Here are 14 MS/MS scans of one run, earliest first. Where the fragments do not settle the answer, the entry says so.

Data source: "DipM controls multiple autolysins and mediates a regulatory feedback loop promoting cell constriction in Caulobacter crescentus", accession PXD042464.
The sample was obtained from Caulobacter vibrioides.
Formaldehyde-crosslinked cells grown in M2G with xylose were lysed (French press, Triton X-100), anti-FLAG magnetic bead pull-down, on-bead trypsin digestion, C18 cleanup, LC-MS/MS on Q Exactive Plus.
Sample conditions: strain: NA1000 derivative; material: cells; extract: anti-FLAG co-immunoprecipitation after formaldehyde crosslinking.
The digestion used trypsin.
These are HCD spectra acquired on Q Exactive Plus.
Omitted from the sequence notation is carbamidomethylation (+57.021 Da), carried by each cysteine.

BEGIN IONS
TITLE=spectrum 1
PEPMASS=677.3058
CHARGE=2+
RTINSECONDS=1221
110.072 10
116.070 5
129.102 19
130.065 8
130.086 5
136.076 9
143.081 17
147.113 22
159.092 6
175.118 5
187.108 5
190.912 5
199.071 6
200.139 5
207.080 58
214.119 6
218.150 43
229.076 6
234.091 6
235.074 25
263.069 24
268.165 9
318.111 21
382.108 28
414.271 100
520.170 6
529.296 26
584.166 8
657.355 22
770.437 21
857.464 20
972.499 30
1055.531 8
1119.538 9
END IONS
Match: M[Dioxidation]AM[Oxidation]DSLQDPVAK
Confidence: 90%
Modifications: dioxidation on M1 and oxidation on M3
Chemical formula: C54H92N14O22S2
Error: +1.4 ppm
Backbone bonds with an ion: 9 of 11
Precursor neutral mass: 1352.597 Da
Assigned peaks:
* 129.10 = y1-H2O
* 130.09 = y1-NH3
* 147.11 = y1
* 200.14 = y2-H2O
* 207.08 = a2
* 218.15 = y2
* 235.07 = b2
* 263.07 = int(M[Oxidation]D)
* 268.17 = int(PVA)
* 318.11 = b3-CH4SO
* 382.11 = b3
* 414.27 = y4
* 520.17 = b5-CH4SO
* 529.30 = y5
* 584.17 = b5
* 657.36 = y6
* 770.44 = y7
* 857.46 = y8
* 972.50 = y9
* 1055.53 = y10-CH4SO
* 1119.54 = y10

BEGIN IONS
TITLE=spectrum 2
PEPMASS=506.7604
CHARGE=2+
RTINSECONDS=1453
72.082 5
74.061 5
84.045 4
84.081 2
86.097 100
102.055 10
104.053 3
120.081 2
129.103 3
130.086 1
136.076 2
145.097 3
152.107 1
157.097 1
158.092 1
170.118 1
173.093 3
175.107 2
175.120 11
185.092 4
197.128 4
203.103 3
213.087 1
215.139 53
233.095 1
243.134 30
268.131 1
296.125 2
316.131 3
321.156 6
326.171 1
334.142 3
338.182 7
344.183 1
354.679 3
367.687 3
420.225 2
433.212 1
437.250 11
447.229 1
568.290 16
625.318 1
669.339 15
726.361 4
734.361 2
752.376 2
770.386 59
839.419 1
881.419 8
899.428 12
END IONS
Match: LETTMVYR
Confidence: 99%
Modifications: none
Chemical formula: C44H73N11O14S
Error: +0.3 ppm
Backbone bonds with an ion: 7 of 7
Precursor neutral mass: 1011.506 Da
Cleavage: one end was not made by the enzyme
Assigned peaks:
* 72.08 = imm. V
* 74.06 = imm. T
* 84.05 = imm. E-H2O
* 86.10 = imm. L/I
* 102.06 = imm. E
* 104.05 = imm. M
* 136.08 = imm. Y
* 158.09 = y1-NH3
* 175.11 = int(TT-CO)
* 175.12 = y1
* 185.09 = int(TT-H2O)
* 203.10 = int(TT)
* 215.14 = a2
* 233.10 = int(TM)
* 243.13 = b2
* 316.13 = int(TTM-H2O)
* 321.16 = y2-NH3
* 326.17 = b3-H2O
* 334.14 = int(TTM)
* 338.18 = y2
* 344.18 = b3
* 420.23 = y3-NH3
* 433.21 = int(TTMV)
* 437.25 = y3
* 568.29 = y4
* 669.34 = y5
* 752.38 = y6-H2O
* 770.39 = y6
* 881.42 = y7-H2O
* 899.43 = y7

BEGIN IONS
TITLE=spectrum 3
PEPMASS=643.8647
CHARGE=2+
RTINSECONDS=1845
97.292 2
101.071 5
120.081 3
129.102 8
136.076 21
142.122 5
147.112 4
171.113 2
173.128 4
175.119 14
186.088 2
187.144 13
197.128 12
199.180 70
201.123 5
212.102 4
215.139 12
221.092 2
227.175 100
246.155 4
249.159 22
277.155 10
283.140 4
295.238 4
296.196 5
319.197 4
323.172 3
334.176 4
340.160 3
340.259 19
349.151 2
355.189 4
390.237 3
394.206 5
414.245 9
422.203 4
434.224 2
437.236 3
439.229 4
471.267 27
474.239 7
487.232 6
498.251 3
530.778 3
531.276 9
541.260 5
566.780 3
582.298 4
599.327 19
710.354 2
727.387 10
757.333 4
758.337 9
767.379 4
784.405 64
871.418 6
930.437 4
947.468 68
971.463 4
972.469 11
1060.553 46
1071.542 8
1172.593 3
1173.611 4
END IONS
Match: ILLYGQQGPAAR
Confidence: 99%
Modifications: none
Chemical formula: C58H95N17O16
Error: +0.4 ppm
Backbone bonds with an ion: 9 of 11
Precursor neutral mass: 1285.715 Da
Cleavage: one end was not made by the enzyme
Assigned peaks:
* 101.07 = imm. Q
* 136.08 = imm. Y
* 175.12 = y1
* 186.09 = int(GQ)
* 199.18 = a2
* 221.09 = int(YG)
* 227.18 = b2
* 246.16 = y2
* 249.16 = int(LY-CO)
* 277.16 = int(LY)
* 283.14 = int(QGP)
* 334.18 = int(LYG)
* 340.26 = b3
* 349.15 = int(YGQ)
* 390.24 = int(LLY)
* 414.25 = y4
* 471.27 = y5
* 474.24 = y9^2
* 530.78 = y10^2
* 582.30 = y6-NH3
* 599.33 = y6
* 710.35 = y7-NH3
* 727.39 = y7
* 767.38 = y8-NH3
* 784.41 = y8
* 930.44 = y9-NH3
* 947.47 = y9
* 1060.55 = y10

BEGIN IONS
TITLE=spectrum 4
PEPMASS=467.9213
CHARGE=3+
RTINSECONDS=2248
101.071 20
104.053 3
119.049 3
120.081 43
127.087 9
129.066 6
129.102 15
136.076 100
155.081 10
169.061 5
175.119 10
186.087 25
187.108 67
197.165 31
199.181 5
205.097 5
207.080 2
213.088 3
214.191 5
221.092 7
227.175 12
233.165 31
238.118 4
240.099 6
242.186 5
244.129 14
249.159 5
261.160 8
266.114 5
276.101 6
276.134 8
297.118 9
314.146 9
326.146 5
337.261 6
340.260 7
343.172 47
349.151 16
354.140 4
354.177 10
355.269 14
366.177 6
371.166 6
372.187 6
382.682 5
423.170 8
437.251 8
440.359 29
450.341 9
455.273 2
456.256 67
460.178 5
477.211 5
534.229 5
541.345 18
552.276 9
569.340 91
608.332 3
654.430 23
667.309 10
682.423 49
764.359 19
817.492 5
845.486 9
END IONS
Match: RADILLYGQQGPA
Confidence: 99%
Modifications: none
Chemical formula: C62H100N18O19
Error: +0.6 ppm
Backbone bonds with an ion: 8 of 12
Precursor neutral mass: 1400.742 Da
Cleavage: one end was not made by the enzyme
Assigned peaks:
* 101.07 = imm. Q
* 127.09 = int(GP-CO)
* 136.08 = imm. Y
* 155.08 = int(GP)
* 186.09 = int(GQ)
* 187.11 = y2
* 199.18 = int(IL-CO)
* 221.09 = int(YG)
* 227.18 = int(IL)
* 244.13 = y3
* 314.15 = int(GQQ)
* 326.15 = b3-NH3
* 340.26 = int(ILL)
* 343.17 = b3
* 349.15 = int(YGQ)
* 354.18 = y4-H2O
* 371.17 = int(GQQG)
* 372.19 = y4
* 456.26 = b4
* 477.21 = int(YGQQ)
* 541.35 = a5
* 569.34 = b5
* 608.33 = b11^2
* 654.43 = a6
* 682.42 = b6
* 817.49 = a7
* 845.49 = b7

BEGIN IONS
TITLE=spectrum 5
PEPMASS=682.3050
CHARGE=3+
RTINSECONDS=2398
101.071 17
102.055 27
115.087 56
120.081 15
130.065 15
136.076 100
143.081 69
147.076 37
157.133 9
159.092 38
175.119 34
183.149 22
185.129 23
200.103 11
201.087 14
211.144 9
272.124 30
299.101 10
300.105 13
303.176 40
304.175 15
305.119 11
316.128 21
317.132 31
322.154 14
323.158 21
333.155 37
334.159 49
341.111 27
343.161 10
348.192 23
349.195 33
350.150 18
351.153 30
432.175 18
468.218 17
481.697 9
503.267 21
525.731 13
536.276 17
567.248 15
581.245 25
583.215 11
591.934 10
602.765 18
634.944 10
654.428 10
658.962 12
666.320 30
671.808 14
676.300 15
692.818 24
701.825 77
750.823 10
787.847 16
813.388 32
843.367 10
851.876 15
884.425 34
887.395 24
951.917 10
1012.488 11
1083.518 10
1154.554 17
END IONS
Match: AAEAQGDPIAAQAFYAEGAR and a calcium ion in place of two protons (+37.947 Da), position not fixed by the fragments
Confidence: 90%
Precursor neutral mass: 2043.893 Da
Assigned peaks:
* 101.07 = imm. Q
* 102.06 = imm. E
* 115.09 = a2
* 120.08 = imm. F
* 136.08 = imm. Y
* 143.08 = b2
* 157.13 = int(IA-CO)
* 175.12 = y1
* 183.15 = int(PI-CO)
* 185.13 = int(IA)
* 200.10 = int(AQ)
* 201.09 = int(AE)
* 211.14 = int(PI)
* 272.12 = b3
* 303.18 = y3
* 343.16 = b4
* 591.93 = y17^3
* 634.94 = y18^3
* 666.32 = y6
* 676.30 = prec-H2O^3
* 750.82 = y14-NH3^2
* 787.85 = y15^2
* 813.39 = y7
* 843.37 = y16-NH3^2
* 851.88 = y16^2
* 884.43 = y8
* 887.40 = y17^2
* 951.92 = y18^2
* 1012.49 = y9
* 1083.52 = y10
* 1154.55 = y11

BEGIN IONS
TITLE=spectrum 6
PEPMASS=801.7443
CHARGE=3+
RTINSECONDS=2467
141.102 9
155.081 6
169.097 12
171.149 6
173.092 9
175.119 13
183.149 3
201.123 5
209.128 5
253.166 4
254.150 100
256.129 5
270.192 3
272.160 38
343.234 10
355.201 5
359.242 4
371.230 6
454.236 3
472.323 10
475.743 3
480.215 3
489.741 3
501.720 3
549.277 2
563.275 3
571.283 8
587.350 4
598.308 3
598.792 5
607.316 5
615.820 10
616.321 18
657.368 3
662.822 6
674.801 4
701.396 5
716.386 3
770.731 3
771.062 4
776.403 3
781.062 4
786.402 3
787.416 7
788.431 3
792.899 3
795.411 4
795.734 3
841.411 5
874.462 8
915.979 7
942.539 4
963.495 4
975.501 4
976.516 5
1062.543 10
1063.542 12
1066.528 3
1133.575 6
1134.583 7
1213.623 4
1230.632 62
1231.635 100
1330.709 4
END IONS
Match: unidentified
Precursor neutral mass: 2402.211 Da

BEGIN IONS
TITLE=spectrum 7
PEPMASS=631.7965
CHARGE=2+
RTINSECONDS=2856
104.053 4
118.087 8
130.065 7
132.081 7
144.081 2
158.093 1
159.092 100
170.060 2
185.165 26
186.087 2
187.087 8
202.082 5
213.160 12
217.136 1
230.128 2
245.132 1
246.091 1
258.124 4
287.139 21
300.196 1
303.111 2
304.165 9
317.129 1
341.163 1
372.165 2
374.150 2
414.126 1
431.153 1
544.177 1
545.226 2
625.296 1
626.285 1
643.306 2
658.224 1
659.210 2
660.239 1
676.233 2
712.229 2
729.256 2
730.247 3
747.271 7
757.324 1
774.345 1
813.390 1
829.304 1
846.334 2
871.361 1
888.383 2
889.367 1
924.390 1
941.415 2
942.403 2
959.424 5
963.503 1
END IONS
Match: IVSDGNGMNAWV
Confidence: 99%
Modifications: none
Chemical formula: C54H83N15O18S
Error: +1.8 ppm
Backbone bonds with an ion: 6 of 11
Precursor neutral mass: 1261.578 Da
Cleavage: one end was not made by the enzyme
Assigned peaks:
* 104.05 = imm. M
* 118.09 = y1
* 158.09 = int(NA-CO)
* 159.09 = imm. W
* 185.17 = a2
* 186.09 = int(NA)
* 213.16 = b2
* 230.13 = int(AW-CO)
* 246.09 = int(MN)
* 258.12 = int(AW)
* 303.11 = int(NGM)
* 304.17 = y2
* 317.13 = int(MNA)
* 372.17 = int(NAW)
* 374.15 = int(GMNA)
* 625.30 = b7-H2O
* 643.31 = b7
* 757.32 = b8-NH3
* 774.35 = b8
* 871.36 = b9-NH3
* 888.38 = b9
* 941.42 = b10-H2O
* 942.40 = b10-NH3
* 959.42 = b10

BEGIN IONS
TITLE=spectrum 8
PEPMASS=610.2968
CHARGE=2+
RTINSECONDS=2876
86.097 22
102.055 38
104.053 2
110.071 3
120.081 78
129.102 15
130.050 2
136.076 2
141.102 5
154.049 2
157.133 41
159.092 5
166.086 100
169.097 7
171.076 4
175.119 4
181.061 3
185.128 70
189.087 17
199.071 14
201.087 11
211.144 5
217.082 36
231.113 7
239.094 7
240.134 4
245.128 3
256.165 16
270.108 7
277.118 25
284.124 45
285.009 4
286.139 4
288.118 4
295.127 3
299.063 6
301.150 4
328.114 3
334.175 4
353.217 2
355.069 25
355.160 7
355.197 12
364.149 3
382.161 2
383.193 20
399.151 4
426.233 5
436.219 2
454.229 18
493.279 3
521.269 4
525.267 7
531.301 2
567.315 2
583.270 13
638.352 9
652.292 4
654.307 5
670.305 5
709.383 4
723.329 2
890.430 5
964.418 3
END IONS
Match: ALAPADVAESEF
Confidence: 99%
Modifications: none
Chemical formula: C54H82N12O20
Error: +1.8 ppm
Backbone bonds with an ion: 8 of 11
Precursor neutral mass: 1218.579 Da
Cleavage: one end was not made by the enzyme
Assigned peaks:
* 86.10 = imm. L/I
* 102.06 = imm. E
* 120.08 = imm. F
* 141.10 = int(AP-CO)
* 157.13 = a2
* 166.09 = y1
* 169.10 = int(AP)
* 185.13 = b2
* 189.09 = int(ES-CO)
* 199.07 = int(ES-H2O)
* 201.09 = int(AE)
* 217.08 = int(ES)
* 240.13 = int(APA)
* 256.17 = b3
* 270.11 = int(AES-H2O)
* 277.12 = y2-H2O
* 284.12 = int(PAD)
* 286.14 = int(ADV)
* 288.12 = int(AES)
* 295.13 = y2
* 353.22 = b4
* 355.16 = int(APAD)
* 364.15 = y3-H2O
* 382.16 = y3
* 383.19 = int(PADV)
* 454.23 = int(PADVA)
* 521.27 = b6-H2O
* 583.27 = int(PADVAE)
* 638.35 = b7
* 709.38 = b8
* 964.42 = y9

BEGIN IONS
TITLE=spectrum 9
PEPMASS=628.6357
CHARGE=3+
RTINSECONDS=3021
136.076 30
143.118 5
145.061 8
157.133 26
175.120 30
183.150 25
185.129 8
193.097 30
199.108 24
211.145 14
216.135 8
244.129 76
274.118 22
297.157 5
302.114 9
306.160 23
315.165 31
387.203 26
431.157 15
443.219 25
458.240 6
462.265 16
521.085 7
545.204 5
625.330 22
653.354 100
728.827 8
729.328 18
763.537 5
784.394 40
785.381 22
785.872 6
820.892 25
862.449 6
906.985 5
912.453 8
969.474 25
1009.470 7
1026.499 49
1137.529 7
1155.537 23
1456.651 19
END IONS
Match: SGVAIN[Ammonia-loss]GFEGGQMPLHMR
Confidence: 70%
Precursor neutral mass: 1882.885 Da
Assigned peaks:
* 145.06 = b2
* 157.13 = int(AI-CO)
* 175.12 = y1
* 183.15 = int(PL-CO)
* 185.13 = int(AI)
* 211.15 = int(PL)
* 216.14 = a3
* 244.13 = b3
* 297.16 = b4-H2O
* 302.11 = int(N[Ammonia-loss]GF)
* 306.16 = y2
* 315.17 = b4
* 431.16 = int(N[Ammonia-loss]GFE)
* 443.22 = y3
* 653.35 = y5
* 728.83 = y13^2
* 784.39 = y6
* 820.89 = y15^2
* 912.45 = y7
* 969.47 = y8
* 1009.47 = y9-NH3
* 1026.50 = y9
* 1137.53 = y10-H2O
* 1155.54 = y10
* 1456.65 = y13

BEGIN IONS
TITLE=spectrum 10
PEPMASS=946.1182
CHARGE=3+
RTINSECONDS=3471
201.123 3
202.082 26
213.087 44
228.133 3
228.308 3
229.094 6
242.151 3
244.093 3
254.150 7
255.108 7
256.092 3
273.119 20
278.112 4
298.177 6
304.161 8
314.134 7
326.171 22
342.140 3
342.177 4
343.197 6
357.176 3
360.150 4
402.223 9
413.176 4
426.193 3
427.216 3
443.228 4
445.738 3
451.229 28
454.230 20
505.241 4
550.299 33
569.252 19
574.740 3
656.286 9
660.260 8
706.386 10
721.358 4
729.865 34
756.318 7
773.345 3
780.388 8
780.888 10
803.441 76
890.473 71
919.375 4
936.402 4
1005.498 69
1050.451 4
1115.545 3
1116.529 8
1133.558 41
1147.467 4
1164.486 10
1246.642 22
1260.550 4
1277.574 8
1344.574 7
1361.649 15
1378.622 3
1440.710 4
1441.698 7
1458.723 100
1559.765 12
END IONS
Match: NSASANDLYNNLTPDLQDSPGVVFER
Confidence: 99%
Modifications: none
Chemical formula: C121H186N34O45
Error: +0.6 ppm
Backbone bonds with an ion: 19 of 25
Precursor neutral mass: 2835.333 Da
Cleavage: one end was not made by the enzyme
Assigned peaks:
* 202.08 = b2
* 213.09 = int(PD)
* 228.13 = int(NL)
* 229.09 = int(NN)
* 242.15 = int(LQ)
* 244.09 = int(QD)
* 254.15 = int(PGV)
* 255.11 = b3-H2O
* 256.09 = b3-NH3
* 273.12 = b3
* 278.11 = int(YN)
* 304.16 = y2
* 314.13 = int(TPD)
* 326.17 = int(PDL)
* 342.14 = b4-H2O
* 342.18 = int(NNL)
* 357.18 = int(DLQ)
* 360.15 = b4
* 402.22 = y7^2
* 413.18 = b5-H2O
* 427.22 = int(LTPD)
* 443.23 = int(NNLT)
* 445.74 = y8^2
* 451.23 = y3
* 454.23 = int(PDLQ)
* 505.24 = int(LYNN)
* 550.30 = y4
* 569.25 = int(PDLQD)
* 656.29 = int(PDLQDS)
* 660.26 = b7
* 706.39 = y6
* 721.36 = y13-NH3^2
* 729.87 = y13^2
* 756.32 = b8-NH3
* 773.35 = b8
* 780.39 = y14^2
* 780.89 = y14^2 isotope
* 803.44 = y7
* 890.47 = y8
* 919.38 = b9-NH3
* 936.40 = b9
* 1005.50 = y9
* 1050.45 = b10
* 1115.55 = y10-H2O
* 1116.53 = y10-NH3
* 1133.56 = y10
* 1147.47 = b11-NH3
* 1164.49 = b11
* 1246.64 = y11
* 1260.55 = b12-NH3
* 1277.57 = b12
* 1378.62 = b13
* 1440.71 = y13-H2O
* 1441.70 = y13-NH3
* 1458.72 = y13
* 1559.77 = y14

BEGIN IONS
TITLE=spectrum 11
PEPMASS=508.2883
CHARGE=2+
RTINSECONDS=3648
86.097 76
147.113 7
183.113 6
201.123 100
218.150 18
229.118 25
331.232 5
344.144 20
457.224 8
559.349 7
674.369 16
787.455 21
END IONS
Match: DLLDDLIAK
Confidence: 99%
Modifications: none
Chemical formula: C45H78N10O16
Error: +2.3 ppm
Backbone bonds with an ion: 6 of 8
Precursor neutral mass: 1014.562 Da
Cleavage: one end was not made by the enzyme
Assigned peaks:
* 86.10 = imm. L/I
* 147.11 = y1
* 201.12 = a2
* 218.15 = y2
* 229.12 = b2
* 331.23 = y3
* 344.14 = int(LDD)
* 457.22 = b4
* 559.35 = y5
* 674.37 = y6
* 787.46 = y7

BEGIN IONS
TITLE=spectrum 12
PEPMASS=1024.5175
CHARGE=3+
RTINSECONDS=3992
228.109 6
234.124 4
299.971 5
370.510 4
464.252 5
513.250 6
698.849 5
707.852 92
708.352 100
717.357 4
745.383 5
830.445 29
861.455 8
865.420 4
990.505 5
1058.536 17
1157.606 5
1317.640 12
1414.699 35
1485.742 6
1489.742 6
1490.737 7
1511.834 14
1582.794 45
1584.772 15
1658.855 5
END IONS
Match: no peptide assigned
Precursor neutral mass: 3070.531 Da

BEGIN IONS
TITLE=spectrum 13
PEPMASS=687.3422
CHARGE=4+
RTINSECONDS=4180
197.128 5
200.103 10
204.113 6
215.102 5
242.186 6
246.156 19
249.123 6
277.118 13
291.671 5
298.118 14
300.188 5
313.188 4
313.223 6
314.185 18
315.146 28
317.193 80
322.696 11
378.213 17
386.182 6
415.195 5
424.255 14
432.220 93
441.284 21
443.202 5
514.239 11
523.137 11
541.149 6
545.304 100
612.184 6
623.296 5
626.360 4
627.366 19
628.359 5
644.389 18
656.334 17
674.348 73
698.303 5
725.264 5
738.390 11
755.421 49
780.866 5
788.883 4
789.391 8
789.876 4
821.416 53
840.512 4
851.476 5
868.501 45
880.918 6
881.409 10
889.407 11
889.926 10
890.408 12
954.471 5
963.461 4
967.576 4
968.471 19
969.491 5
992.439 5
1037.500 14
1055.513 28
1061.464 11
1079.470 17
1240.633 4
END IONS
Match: KIAQWQLVDSNAEALSFFELDAAR with an aluminium ion in place of three protons (+23.958 Da); the site is not settled
Confidence: 90%
Precursor neutral mass: 2745.340 Da
Assigned peaks:
* 200.10 = int(AQ)
* 242.19 = b2
* 246.16 = y2
* 249.12 = int(FE-CO)
* 277.12 = int(FE)
* 313.19 = int(IAQ)
* 313.22 = b3
* 314.19 = b5^2
* 315.15 = int(QW)
* 317.19 = y3
* 378.21 = b6^2
* 386.18 = int(AQW)
* 415.20 = y4-NH3
* 424.26 = b4-NH3
* 432.22 = y4
* 441.28 = b4
* 443.20 = int(QWQ)
* 514.24 = int(AQWQ)
* 545.30 = y5
* 627.37 = b5
* 656.33 = y6-H2O
* 674.35 = y6
* 738.39 = b6-NH3
* 755.42 = b6
* 780.87 = b14-H2O^2
* 789.88 = b14^2
* 821.42 = y7
* 840.51 = a7
* 851.48 = b7-NH3
* 868.50 = b7
* 889.93 = b16^2
* 954.47 = b17-H2O^2
* 963.46 = b17^2
* 967.58 = b8
* 1037.50 = y9-H2O
* 1055.51 = y9

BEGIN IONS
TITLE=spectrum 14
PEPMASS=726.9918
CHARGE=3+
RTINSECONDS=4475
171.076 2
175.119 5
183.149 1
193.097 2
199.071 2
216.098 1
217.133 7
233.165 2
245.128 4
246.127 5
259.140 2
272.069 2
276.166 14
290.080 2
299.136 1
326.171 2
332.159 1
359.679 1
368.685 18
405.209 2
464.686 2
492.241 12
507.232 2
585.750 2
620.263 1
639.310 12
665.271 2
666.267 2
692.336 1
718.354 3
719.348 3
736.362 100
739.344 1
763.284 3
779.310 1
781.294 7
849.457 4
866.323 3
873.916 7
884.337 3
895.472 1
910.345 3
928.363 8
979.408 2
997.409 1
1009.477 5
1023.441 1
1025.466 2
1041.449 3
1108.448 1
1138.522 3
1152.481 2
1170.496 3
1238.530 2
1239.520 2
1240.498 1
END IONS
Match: GASTDPLDFIECIPFSETR + an aluminium ion in place of three protons (+23.958 Da) (site open)
Confidence: 90%
Precursor neutral mass: 2177.954 Da
Assigned peaks:
* 175.12 = y1
* 216.10 = b3
* 217.13 = int(PF-CO)
* 245.13 = int(PF)
* 259.14 = y2-NH3
* 272.07 = int(EC-H2O)
* 276.17 = y2
* 290.08 = int(EC)
* 299.14 = b4-H2O
* 326.17 = int(PLD)
* 332.16 = int(PFS)
* 359.68 = y6-H2O^2
* 368.69 = y6^2
* 405.21 = y3
* 492.24 = y4
* 639.31 = y5
* 666.27 = b7
* 718.35 = y6-H2O
* 736.36 = y6
* 763.28 = b8-H2O
* 781.29 = b8
* 910.35 = b9-H2O
* 928.36 = b9
* 1009.48 = y8
* 1023.44 = b10-H2O
* 1041.45 = b10
* 1138.52 = y9
* 1152.48 = b11-H2O
* 1170.50 = b11